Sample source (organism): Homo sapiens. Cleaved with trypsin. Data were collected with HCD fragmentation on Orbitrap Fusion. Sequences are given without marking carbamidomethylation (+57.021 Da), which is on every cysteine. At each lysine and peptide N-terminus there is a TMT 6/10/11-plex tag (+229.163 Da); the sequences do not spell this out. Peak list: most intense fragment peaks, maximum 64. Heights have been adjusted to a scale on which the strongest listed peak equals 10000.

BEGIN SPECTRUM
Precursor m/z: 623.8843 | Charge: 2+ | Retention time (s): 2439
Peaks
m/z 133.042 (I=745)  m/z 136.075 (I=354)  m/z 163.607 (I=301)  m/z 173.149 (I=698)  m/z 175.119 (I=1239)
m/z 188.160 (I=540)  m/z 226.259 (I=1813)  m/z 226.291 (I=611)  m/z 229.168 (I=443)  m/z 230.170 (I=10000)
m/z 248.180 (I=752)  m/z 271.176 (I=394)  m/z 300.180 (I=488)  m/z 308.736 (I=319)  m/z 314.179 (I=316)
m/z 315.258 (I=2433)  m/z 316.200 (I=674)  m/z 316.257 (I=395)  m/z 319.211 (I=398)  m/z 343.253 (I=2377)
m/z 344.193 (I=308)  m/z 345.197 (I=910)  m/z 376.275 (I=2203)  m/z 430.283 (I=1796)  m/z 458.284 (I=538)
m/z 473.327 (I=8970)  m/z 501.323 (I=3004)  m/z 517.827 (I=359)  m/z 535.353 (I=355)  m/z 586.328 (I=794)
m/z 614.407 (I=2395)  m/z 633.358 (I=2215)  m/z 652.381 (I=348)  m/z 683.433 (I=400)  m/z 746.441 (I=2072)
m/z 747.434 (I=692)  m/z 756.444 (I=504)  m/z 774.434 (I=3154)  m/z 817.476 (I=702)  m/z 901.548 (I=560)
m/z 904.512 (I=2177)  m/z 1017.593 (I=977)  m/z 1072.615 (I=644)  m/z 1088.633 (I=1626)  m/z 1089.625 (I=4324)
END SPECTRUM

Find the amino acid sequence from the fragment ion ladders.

The precursor ion (m/z 623.8843, charge 2+) has a neutral mass of 1245.754 Da.

The y ladder begins at 19.018 (water plus a proton) and is read from the C-terminus:
y1 376.275: +357.257 = K(+229.16)
y2 473.327: +97.052 = P
y3 633.358: +160.031 = C(+57.02)
y4 746.441: +113.083 = L/I
y5 817.476: +71.035 = A
y6 904.512: +87.036 = S
Remainder from the last y ion to MH+: 342.25 = L/I with the terminal +229.16

b ladder as read from the N-terminus, with a proton (1.007) as the base:
b1 343.253: +342.246 = L/I with the terminal +229.16
b2 430.283: +87.030 = S
b3 501.323: +71.040 = A
b4 614.407: +113.084 = L/I
b5 774.434: +160.027 = C(+57.02)
Last b -> MH+ - H2O (whole peptide): 454.32 = possibly K(+229.16) + P

Matched to LSALCPK, 1245.752 Da calc. Telling L from I takes more than these masses.

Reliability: 0.99
Matched peaks: immonium C(cam) at 133.042, intact tag at 230.170, a1 at 315.258, b1 at 343.253, y1 at 376.275, b2 at 430.283, y2 at 473.327, b3 at 501.323, b4 at 614.407, y3 at 633.358, y4 at 746.441, b5 at 774.434, y5 at 817.476, y6 at 904.512